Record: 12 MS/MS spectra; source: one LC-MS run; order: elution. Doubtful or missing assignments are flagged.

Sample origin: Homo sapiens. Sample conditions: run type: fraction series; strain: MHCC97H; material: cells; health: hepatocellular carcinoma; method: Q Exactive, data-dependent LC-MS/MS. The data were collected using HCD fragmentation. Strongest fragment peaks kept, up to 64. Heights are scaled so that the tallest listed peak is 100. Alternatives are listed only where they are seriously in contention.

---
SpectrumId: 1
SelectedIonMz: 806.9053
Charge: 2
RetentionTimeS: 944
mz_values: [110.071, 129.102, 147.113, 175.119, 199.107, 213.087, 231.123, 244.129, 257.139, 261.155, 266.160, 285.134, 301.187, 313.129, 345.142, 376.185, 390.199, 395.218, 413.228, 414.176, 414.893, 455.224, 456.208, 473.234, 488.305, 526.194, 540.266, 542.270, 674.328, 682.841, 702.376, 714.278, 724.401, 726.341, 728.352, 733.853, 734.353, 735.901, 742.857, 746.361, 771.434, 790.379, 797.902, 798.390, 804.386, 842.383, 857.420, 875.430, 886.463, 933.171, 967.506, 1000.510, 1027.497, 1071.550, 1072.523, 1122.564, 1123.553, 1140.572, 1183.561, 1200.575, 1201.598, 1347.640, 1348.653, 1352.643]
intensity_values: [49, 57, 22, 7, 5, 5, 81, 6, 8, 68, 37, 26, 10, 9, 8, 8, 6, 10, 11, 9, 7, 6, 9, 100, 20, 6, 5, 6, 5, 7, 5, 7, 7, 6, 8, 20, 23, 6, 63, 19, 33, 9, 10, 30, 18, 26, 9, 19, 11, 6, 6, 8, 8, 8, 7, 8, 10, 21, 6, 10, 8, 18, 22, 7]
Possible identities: {"KHFEANN(deam)GKLPDNK": 0.99}
Source protein: Leucine--tRNA ligase, cytoplasmic (LARS1, Q9P2J5) | Position in protein: 957-970 | Residues whose order the peaks leave open: G8-K9
What each peak is: 110.071 = imm(H); 129.102 = y1-H2O; 147.113 = y1; 213.087 = PD internal; 244.129 = y2-NH3; 257.139 = HF-CO internal; 261.155 = y2; 266.160 = b2; 285.134 = HF internal; 376.185 = y3; 395.218 = b3-H2O; 413.228 = b3; 414.176 = HFE internal; 455.224 = y4-H2O; 456.208 = y4-NH3; 473.234 = y4; 542.270 = b4; 674.328 = y12 2+; 733.853 = b13 2+; 734.353 = y13-NH3 2+; 742.857 = y13 2+; 771.434 = y7; 797.902 = p-H2O 2+; 798.390 = p-NH3 2+; 842.383 = b7; 886.463 = y8; 1000.510 = y9; 1027.497 = b9; 1071.550 = y10; 1122.564 = b10-H2O; 1123.553 = b10-NH3; 1140.572 = b10; 1183.561 = y11-NH3; 1200.575 = y11; 1347.640 = y12; 1348.653 = y12 isotope; 1352.643 = b12

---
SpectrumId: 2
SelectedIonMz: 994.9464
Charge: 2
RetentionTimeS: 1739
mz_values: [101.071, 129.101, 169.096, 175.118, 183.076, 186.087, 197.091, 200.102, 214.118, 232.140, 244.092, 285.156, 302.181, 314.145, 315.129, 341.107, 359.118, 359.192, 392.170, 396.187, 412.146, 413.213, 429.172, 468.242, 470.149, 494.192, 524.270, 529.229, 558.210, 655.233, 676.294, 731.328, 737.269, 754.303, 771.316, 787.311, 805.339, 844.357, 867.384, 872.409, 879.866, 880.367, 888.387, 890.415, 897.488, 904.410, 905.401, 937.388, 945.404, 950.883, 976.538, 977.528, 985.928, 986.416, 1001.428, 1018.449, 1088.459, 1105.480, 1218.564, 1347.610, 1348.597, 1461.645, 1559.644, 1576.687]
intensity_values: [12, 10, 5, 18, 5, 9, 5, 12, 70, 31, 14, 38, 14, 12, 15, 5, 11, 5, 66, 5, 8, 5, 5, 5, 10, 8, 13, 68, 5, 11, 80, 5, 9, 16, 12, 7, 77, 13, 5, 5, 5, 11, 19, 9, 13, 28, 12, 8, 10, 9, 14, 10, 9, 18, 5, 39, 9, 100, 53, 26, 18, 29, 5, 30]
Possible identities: {"VNAQDNELSNVEFHC(cam)GR": 0.99}
Source protein: tRNA (uracil-5-)-methyltransferase homolog A (TRMT2A, Q8IZ69) | Position in protein: 472-488 | Residues whose order the peaks leave open: none
What each peak is: 101.071 = imm(Q); 175.118 = y1; 186.087 = NA internal; 197.091 = b2-NH3; 200.102 = AQ internal; 214.118 = b2; 232.140 = y2; 244.092 = QD internal; 285.156 = b3; 314.145 = NAQ internal; 315.129 = AQD internal; 341.107 = DNE-H2O internal; 359.118 = DNE internal; 392.170 = y3; 396.187 = b4-NH3; 413.213 = b4; 429.172 = NAQD internal; 529.229 = y4; 676.294 = y5; 731.328 = y12 2+; 754.303 = b7-NH3; 771.316 = b7; 805.339 = y6; 844.357 = y14-NH3 2+; 867.384 = b8-NH3; 879.866 = y15-NH3 2+; 888.387 = y15 2+; 904.410 = y7; 945.404 = y16 2+; 985.928 = p-H2O 2+; 1001.428 = y8-NH3; 1018.449 = y8; 1088.459 = y9-NH3; 1105.480 = y9; 1218.564 = y10; 1347.610 = y11; 1461.645 = y12; 1559.644 = y13-NH3; 1576.687 = y13

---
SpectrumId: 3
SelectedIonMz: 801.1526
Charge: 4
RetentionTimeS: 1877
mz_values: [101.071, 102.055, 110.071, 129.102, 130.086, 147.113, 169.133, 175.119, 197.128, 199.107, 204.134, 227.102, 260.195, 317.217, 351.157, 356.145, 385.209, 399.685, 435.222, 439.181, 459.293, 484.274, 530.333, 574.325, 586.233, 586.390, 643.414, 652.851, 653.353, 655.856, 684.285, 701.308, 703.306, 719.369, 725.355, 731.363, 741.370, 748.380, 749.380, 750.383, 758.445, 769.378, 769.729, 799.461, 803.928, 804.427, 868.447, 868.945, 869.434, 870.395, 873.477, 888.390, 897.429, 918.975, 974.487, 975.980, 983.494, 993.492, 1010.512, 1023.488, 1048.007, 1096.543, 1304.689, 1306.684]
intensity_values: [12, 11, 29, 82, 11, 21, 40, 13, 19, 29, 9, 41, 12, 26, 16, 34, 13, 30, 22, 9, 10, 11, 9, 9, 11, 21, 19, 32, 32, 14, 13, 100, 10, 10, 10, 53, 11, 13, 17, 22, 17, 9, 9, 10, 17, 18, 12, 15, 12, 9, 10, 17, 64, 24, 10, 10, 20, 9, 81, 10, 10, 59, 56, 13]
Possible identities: {"KEGEEQPVLPEETESSKPGPSAHDLAAQLK": 0.99}
Source protein: E3 ubiquitin-protein ligase UBR5 (UBR5, O95071) | Position in protein: 2120-2149 | Residues whose order the peaks leave open: K1-Q6, S15-K17, P18-H23, A27-Q28
What each peak is: 101.071 = imm(Q); 102.055 = imm(E); 110.071 = imm(H); 129.102 = y1-H2O; 130.086 = y1-NH3; 147.113 = y1; 169.133 = PV-CO internal; 197.128 = PV internal; 199.107 = PE-CO internal; 227.102 = PE internal; 260.195 = y2; 351.157 = b6 2+; 356.145 = PEE internal; 399.685 = b7 2+; 459.293 = y4; 530.333 = y5; 586.233 = PEETE internal; 643.414 = y6; 652.851 = y13 2+; 653.353 = y13 2+ isotope; 684.285 = b6-NH3; 701.308 = b6; 731.363 = y21 3+; 758.445 = y7; 803.928 = y16 2+; 804.427 = y16 2+ isotope; 868.447 = y17 2+; 868.945 = y17 2+ isotope; 869.434 = a8; 897.429 = b8; 918.975 = y18 2+; 974.487 = y19-H2O 2+; 983.494 = y19 2+; 993.492 = b9-NH3; 1010.512 = b9; 1048.007 = y20 2+; 1096.543 = y21 2+; 1304.689 = y13

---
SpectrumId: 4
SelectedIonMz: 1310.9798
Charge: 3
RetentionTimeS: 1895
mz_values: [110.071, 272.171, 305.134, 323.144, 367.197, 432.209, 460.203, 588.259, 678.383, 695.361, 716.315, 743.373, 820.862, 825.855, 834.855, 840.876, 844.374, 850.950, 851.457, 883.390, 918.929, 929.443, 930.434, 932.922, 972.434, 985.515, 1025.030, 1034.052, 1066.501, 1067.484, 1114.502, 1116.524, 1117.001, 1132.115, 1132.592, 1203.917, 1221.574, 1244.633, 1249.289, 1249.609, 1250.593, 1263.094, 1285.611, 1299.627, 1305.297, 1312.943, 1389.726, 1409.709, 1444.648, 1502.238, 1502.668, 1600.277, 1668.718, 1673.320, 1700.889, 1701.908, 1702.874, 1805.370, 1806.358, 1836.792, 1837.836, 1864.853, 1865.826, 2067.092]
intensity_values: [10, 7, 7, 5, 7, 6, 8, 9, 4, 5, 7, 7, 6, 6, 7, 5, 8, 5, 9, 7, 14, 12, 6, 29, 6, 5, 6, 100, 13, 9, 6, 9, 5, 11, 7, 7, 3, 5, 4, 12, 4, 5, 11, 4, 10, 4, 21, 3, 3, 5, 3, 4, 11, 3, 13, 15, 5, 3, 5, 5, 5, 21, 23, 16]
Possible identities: {"GQHHQQQQAAGGSESHPVPPTAPLTPLLHGEGASQQPR": 0.90}
Source protein: 7SK snRNA methylphosphate capping enzyme (MEPCE, Q7L2J0) | Position in protein: 267-304 | Residues whose order the peaks leave open: G1-Q2, G11-E14, S15-H16, P20-A22, P23-T25, P26-L28, G30-E31, G32-Q36, P37-R38
What each peak is: 110.071 = imm(H); 272.171 = y2; 305.134 = b3-H2O; 323.144 = b3; 367.197 = PPTA internal; 432.209 = a4; 460.203 = b4; 588.259 = b5; 695.361 = y13 2+; 716.315 = b6; 743.373 = y7; 825.855 = b16-H2O 2+; 834.855 = b16 2+; 844.374 = b7; 850.950 = y16 2+; 851.457 = y16 2+ isotope; 883.390 = b17 2+; 929.443 = y9; 932.922 = b18 2+; 972.434 = b8; 985.515 = y19 2+; 1025.030 = y20-H2O 2+; 1034.052 = y20 2+; 1066.501 = y10; 1114.502 = b10; 1132.115 = y22 2+; 1249.289 = y36 3+; 1263.094 = b25-NH3 2+; 1305.297 = p-NH3 3+; 1389.726 = y13; 1444.648 = b14; 1668.718 = b16; 1700.889 = y16; 1864.853 = b18; 2067.092 = y20

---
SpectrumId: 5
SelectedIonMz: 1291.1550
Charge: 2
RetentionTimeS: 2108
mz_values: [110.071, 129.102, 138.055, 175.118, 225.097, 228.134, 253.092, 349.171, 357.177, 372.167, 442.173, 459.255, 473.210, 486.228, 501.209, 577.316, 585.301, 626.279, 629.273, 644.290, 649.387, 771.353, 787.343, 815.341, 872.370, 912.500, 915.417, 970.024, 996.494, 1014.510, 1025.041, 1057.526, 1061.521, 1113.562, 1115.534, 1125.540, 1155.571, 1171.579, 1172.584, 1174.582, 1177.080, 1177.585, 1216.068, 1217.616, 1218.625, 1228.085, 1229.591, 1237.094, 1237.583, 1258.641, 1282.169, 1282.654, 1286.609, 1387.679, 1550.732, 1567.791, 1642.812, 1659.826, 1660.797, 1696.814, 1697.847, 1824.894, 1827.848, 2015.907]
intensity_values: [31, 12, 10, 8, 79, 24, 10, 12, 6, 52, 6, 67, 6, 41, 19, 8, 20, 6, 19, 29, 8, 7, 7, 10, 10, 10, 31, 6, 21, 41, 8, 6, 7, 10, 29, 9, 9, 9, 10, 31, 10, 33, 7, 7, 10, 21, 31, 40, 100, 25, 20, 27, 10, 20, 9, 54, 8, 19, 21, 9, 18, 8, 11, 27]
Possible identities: {"VQETGEIKEPLEISISQDVHDSK": 0.99}
Source protein: Intermembrane lipid transfer protein VPS13C (VPS13C, Q709C8) | Position in protein: 1385-1407 | Residues whose order the peaks leave open: V1-Q2, T4-E6, I7-E9, P10-I13, S14-I15, S16-D18, S22-K23
What each peak is: 110.071 = imm(H); 129.102 = y1-H2O; 228.134 = b2; 349.171 = y3; 357.177 = b3; 486.228 = y4; 585.301 = y5; 626.279 = b6-H2O; 644.290 = b6; 915.417 = y8; 996.494 = b9-H2O; 1014.510 = b9; 1115.534 = y10; 1174.582 = b21 2+; 1177.585 = y21 2+; 1282.654 = p-NH3 2+; 1567.791 = y14

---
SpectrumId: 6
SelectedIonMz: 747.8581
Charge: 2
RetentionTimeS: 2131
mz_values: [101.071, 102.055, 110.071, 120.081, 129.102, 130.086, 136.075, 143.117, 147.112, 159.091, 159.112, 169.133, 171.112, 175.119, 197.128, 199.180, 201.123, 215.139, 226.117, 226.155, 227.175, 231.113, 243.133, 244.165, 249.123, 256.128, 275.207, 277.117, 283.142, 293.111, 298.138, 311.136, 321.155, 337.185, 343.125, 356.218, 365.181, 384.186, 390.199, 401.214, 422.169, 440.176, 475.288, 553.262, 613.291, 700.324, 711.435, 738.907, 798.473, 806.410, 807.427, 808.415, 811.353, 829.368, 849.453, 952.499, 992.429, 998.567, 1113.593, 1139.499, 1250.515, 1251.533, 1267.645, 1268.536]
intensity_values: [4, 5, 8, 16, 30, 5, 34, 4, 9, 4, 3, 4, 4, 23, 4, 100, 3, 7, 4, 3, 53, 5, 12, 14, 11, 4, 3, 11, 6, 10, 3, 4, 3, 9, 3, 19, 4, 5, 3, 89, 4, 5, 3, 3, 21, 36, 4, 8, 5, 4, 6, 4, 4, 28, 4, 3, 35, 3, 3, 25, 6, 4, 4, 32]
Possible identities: {"LIEFYESPDPER": 0.99}
Source protein: 1-acyl-sn-glycerol-3-phosphate acyltransferase epsilon (AGPAT5, Q9NUQ2) | Position in protein: 292-303 | Residues whose order the peaks leave open: P8-D9, P10-E11
What each peak is: 102.055 = imm(E); 120.081 = imm(F); 136.075 = imm(Y); 175.119 = y1; 199.180 = a2; 215.139 = IE-CO internal; 227.175 = b2; 243.133 = IE internal; 249.123 = EF-CO internal; 277.117 = EF internal; 283.142 = FY-CO internal; 293.111 = YE internal; 311.136 = FY internal; 356.218 = b3; 384.186 = y3-NH3; 390.199 = IEF internal; 401.214 = y3; 553.262 = IEFY internal; 613.291 = y5; 700.324 = y6; 811.353 = y7-H2O; 829.368 = y7; 992.429 = y8; 1139.499 = y9; 1268.536 = y10

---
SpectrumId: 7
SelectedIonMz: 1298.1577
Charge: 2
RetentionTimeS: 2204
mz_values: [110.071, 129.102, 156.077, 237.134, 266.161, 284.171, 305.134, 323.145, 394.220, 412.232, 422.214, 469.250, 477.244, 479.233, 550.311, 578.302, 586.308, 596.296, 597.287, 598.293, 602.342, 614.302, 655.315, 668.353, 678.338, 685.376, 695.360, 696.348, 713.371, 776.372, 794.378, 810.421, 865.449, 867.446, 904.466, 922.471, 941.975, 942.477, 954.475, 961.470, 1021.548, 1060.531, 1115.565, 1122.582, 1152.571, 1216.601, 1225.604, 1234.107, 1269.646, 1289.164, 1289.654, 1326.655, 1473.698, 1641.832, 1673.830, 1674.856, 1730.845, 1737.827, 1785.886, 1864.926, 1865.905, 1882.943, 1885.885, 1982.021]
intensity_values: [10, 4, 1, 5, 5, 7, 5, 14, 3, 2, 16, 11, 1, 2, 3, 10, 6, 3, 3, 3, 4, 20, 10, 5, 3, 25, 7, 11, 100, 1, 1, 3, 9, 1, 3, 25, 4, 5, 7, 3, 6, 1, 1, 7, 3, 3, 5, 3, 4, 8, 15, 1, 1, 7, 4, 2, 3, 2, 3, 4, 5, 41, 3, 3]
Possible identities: {"YKGQHVPGSPFQFTVGPLGEGGAHK": 0.98}
Source protein: Filamin-A (FLNA, P21333) | Position in protein: 2216-2240 | Residues whose order the peaks leave open: Y1-K2, G3-Q4, P10-Q12, P17-L18, G22-A23, H24-K25
What each peak is: 110.071 = imm(H); 129.102 = y1-H2O; 237.134 = HV internal; 266.161 = y2-H2O; 284.171 = y2; 323.145 = GQH internal; 394.220 = y4-H2O; 412.232 = y4; 422.214 = GQHV internal; 469.250 = y5; 477.244 = b4; 586.308 = a5; 596.296 = b5-H2O; 598.293 = y6; 614.302 = b5; 655.315 = y7; 685.376 = a6; 695.360 = b6-H2O; 696.348 = b6-NH3; 713.371 = b6; 810.421 = b7; 865.449 = y9; 867.446 = b8; 904.466 = y10-H2O; 922.471 = y10; 941.975 = y19 2+; 942.477 = y19 2+ isotope; 954.475 = b9; 1021.548 = y11; 1115.565 = y22-NH3 2+; 1122.582 = y12; 1152.571 = y23 2+; 1216.601 = b24-NH3 2+; 1269.646 = y13; 1289.164 = p-H2O 2+; 1289.654 = p-NH3 2+; 1326.655 = b12; 1641.832 = y16; 1673.830 = b15; 1730.845 = b16; 1785.886 = y18; 1864.926 = y19-H2O; 1865.905 = y19-NH3; 1882.943 = y19; 1982.021 = y20

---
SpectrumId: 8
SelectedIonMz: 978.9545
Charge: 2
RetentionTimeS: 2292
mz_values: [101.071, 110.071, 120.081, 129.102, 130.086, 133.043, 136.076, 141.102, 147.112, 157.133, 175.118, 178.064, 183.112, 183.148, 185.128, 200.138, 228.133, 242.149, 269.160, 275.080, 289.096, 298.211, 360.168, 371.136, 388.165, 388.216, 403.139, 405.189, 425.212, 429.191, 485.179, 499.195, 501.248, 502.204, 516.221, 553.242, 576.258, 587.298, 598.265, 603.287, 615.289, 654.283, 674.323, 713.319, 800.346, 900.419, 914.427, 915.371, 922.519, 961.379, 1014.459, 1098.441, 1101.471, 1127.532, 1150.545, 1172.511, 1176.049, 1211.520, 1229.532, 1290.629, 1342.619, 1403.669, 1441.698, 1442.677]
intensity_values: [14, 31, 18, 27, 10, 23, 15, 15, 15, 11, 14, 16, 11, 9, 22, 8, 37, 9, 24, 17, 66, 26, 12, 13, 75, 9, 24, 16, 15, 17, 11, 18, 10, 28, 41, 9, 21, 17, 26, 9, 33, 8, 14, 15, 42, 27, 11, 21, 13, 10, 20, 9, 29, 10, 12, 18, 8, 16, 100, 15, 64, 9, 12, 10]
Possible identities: {"LNC(cam)QVIGASVDSHFC(cam)HL": 0.99}
Source protein: Peroxiredoxin-1 (PRDX1, Q06830) | Position in protein: 69-85 | Residues whose order the peaks leave open: L1-N2, S9-V10, H16-L17
What each peak is: 101.071 = imm(Q); 110.071 = imm(H); 120.081 = imm(F); 133.043 = imm(C(cam)); 200.138 = a2; 228.133 = b2; 242.149 = IGA internal; 269.160 = y2; 275.080 = NC(cam) internal; 289.096 = C(cam)Q internal; 360.168 = a3; 371.136 = b3-NH3; 388.165 = b3; 403.139 = NC(cam)Q internal; 429.191 = y3; 499.195 = b4-NH3; 501.248 = C(cam)QVI internal; 502.204 = NC(cam)QV internal; 516.221 = b4; 576.258 = y4; 587.298 = a5; 598.265 = b5-NH3; 615.289 = b5; 713.319 = y5; 800.346 = y6; 915.371 = y7; 1101.471 = y9; 1172.511 = y10; 1211.520 = y11-H2O; 1229.532 = y11; 1342.619 = y12; 1441.698 = y13

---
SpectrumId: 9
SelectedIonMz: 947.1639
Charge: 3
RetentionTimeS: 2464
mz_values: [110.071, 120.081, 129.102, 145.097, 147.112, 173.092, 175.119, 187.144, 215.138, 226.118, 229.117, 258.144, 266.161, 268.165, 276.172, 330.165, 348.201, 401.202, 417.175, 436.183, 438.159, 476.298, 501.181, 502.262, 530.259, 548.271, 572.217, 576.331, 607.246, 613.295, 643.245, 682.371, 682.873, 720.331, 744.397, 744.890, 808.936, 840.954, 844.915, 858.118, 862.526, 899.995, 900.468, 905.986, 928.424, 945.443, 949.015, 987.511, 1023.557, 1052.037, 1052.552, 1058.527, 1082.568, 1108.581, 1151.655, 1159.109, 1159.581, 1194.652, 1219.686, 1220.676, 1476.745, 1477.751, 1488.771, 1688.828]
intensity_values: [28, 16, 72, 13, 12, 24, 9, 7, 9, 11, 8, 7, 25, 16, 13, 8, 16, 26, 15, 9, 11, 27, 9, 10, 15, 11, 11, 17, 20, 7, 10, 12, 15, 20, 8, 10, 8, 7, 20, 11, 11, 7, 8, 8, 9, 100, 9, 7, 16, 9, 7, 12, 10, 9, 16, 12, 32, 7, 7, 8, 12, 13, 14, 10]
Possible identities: {"ATLDFKPLHKPN(deam)GFITLPQLGNC(cam)EK": 0.99}
Source protein: Ubiquitin-associated protein 1 (UBAP1, Q9NZ09) | Position in protein: 221-245 | Residues whose order the peaks leave open: A1-T2, L3-D4, P7-H9, P11-N12, G13-I15, P18-Q19, G21-N22, C23-E24
What each peak is: 110.071 = imm(H); 120.081 = imm(F); 129.102 = y1-H2O; 145.097 = a2; 147.112 = y1; 173.092 = b2; 187.144 = TL-CO internal; 215.138 = TL internal; 226.118 = PQ internal; 229.117 = LD internal; 258.144 = y2-H2O; 266.161 = HK internal; 268.165 = b3-H2O; 276.172 = FK internal; 330.165 = TLD internal; 348.201 = PLH internal; 401.202 = b4; 417.175 = PN(deam)GF internal; 436.183 = y3; 476.298 = KPLH internal; 530.259 = b5-H2O; 548.271 = b5; 576.331 = b10 2+; 607.246 = y5; 682.371 = b12 2+; 682.873 = b12 2+ isotope; 720.331 = y6; 840.954 = b15 2+; 844.915 = y15 2+; 928.424 = y8-NH3; 945.443 = y8; 1023.557 = b9; 1058.527 = y9; 1082.568 = y19 2+; 1151.655 = b10; 1159.581 = y10; 1476.745 = y13; 1477.751 = y13 isotope; 1688.828 = y15

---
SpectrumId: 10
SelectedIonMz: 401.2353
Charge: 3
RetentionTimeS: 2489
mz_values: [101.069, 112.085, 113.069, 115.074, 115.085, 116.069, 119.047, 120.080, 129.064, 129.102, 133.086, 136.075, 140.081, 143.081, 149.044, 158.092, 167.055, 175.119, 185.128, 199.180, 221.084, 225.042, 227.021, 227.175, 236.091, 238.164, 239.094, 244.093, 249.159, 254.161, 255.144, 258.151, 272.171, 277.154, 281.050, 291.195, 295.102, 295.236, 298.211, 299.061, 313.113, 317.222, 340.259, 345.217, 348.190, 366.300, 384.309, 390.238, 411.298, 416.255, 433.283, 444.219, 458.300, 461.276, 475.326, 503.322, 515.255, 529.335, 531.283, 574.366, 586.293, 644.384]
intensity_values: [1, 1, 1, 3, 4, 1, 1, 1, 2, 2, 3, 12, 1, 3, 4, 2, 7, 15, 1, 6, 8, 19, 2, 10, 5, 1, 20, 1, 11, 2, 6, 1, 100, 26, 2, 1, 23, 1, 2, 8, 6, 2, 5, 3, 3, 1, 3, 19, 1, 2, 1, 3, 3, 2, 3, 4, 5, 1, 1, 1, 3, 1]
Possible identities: {"YLLLLAAGDPR": 0.99}
Source protein: Proteasome adapter and scaffold protein ECM29 (ECPAS, Q5VYK3) | Position in protein: 517-527 | Residues whose order the peaks leave open: Y1-L2, G8-D9
What each peak is: 101.069 = AG-CO internal; 112.085 = imm(R-NH3); 115.085 = AA-CO internal; 129.064 = AG internal; 136.075 = imm(Y); 143.081 = AA internal; 158.092 = y1-NH3; 175.119 = y1; 185.128 = LA internal; 199.180 = LL-CO internal; 227.175 = LL internal; 244.093 = AGD internal; 249.159 = a2; 254.161 = y2-H2O; 255.144 = y2-NH3; 272.171 = y2; 277.154 = b2; 298.211 = LLA internal; 340.259 = LLL internal; 390.238 = b3; 411.298 = LLLA internal; 444.219 = y4; 475.326 = a4; 503.322 = b4; 515.255 = y5; 586.293 = y6

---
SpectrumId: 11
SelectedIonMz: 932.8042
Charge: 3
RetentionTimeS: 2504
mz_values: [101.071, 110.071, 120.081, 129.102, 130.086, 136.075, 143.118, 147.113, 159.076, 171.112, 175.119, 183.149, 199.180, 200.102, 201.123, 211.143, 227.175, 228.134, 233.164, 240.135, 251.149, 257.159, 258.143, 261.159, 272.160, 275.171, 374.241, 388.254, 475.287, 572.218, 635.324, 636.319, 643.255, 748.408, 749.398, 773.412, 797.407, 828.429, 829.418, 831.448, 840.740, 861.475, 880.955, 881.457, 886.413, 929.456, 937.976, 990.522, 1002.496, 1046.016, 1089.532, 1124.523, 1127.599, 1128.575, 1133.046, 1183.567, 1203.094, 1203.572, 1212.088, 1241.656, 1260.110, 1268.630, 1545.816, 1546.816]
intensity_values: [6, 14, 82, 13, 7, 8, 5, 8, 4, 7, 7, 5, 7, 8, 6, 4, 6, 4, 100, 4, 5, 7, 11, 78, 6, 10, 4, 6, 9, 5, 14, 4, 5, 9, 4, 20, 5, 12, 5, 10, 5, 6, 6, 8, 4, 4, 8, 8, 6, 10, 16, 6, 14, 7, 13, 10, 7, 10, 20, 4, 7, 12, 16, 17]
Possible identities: {"FLLGTSSSENSQPAHLHELLC(cam)SLQK": 0.99}
Source protein: Probable E3 ubiquitin-protein ligase HERC1 (HERC1, Q15751) | Position in protein: 970-994 | Residues whose order the peaks leave open: F1-L2, S11-Q12, P13-L16
What each peak is: 101.071 = imm(Q); 110.071 = imm(H); 120.081 = imm(F); 129.102 = y1-H2O; 130.086 = y1-NH3; 143.118 = LG-CO internal; 147.113 = y1; 159.076 = GT internal; 171.112 = LG internal; 199.180 = LL-CO internal; 201.123 = SL internal; 227.175 = LL internal; 233.164 = a2; 251.149 = HL internal; 257.159 = y2-H2O; 258.143 = y2-NH3; 261.159 = b2; 272.160 = LGT internal; 275.171 = y2; 374.241 = b3; 388.254 = y3; 475.287 = y4; 635.324 = y5; 748.408 = y6; 773.412 = y13 2+; 828.429 = y14-H2O 2+; 861.475 = y7; 880.955 = y15 2+; 881.457 = y15 2+ isotope; 929.456 = y16-NH3 2+; 937.976 = y16 2+; 990.522 = y8; 1002.496 = y17 2+; 1046.016 = y18 2+; 1089.532 = y19 2+; 1124.523 = y20-NH3 2+; 1127.599 = y9; 1133.046 = y20 2+; 1183.567 = y21 2+; 1203.094 = y22-H2O 2+; 1203.572 = y22-NH3 2+; 1212.088 = y22 2+; 1260.110 = y23-NH3 2+; 1268.630 = y23 2+; 1545.816 = y13; 1546.816 = y13 isotope

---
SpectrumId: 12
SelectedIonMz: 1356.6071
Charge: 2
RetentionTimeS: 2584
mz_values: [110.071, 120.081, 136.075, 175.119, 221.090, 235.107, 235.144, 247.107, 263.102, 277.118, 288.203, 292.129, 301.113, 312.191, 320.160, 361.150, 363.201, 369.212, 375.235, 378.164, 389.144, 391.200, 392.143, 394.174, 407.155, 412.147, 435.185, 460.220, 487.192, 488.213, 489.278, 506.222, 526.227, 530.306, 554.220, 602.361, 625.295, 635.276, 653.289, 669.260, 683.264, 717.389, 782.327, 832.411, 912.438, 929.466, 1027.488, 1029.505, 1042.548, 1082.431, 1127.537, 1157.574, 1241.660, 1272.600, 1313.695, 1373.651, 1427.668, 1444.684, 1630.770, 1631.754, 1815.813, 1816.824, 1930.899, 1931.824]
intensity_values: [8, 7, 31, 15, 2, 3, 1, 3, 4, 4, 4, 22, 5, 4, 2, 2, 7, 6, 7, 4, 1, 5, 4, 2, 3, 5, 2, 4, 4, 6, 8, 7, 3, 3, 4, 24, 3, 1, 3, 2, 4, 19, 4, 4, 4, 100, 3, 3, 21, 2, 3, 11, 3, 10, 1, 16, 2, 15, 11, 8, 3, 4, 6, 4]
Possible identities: {"AGYVDFENGQ(deam)WATDDIPDDLNSIR": 0.70, "AGYVDFEN(deam)GQWATDDIPDDLNSIR": 0.25}
Positional isomers that this scan does not fully resolve.
Source protein: Double-stranded RNA-specific adenosine deaminase (ADAR, P55265) | Position in protein: 444-467
What each peak is, assuming the first: 120.081 = imm(F); 136.075 = imm(Y); 175.119 = y1; 221.090 = GY internal; 235.107 = DF-CO internal; 263.102 = DF internal; 277.118 = FE internal; 288.203 = y2; 292.129 = b3; 301.113 = ENG internal; 320.160 = GYV internal; 363.201 = a4; 375.235 = y3; 378.164 = YVD internal; 391.200 = b4; 392.143 = DFE internal; 435.185 = GYVD internal; 487.192 = NGQ(deam)W internal; 488.213 = b5-H2O; 489.278 = y4; 506.222 = b5; 602.361 = y5; 625.295 = a6; 635.276 = b6-H2O; 653.289 = b6; 717.389 = y6; 782.327 = b7; 832.411 = y7; 912.438 = y8-NH3; 929.466 = y8; 1042.548 = y9; 1082.431 = b10; 1157.574 = y10; 1272.600 = y11; 1373.651 = y12; 1427.668 = y13-NH3; 1444.684 = y13; 1630.770 = y14; 1816.824 = y16; 1930.899 = y17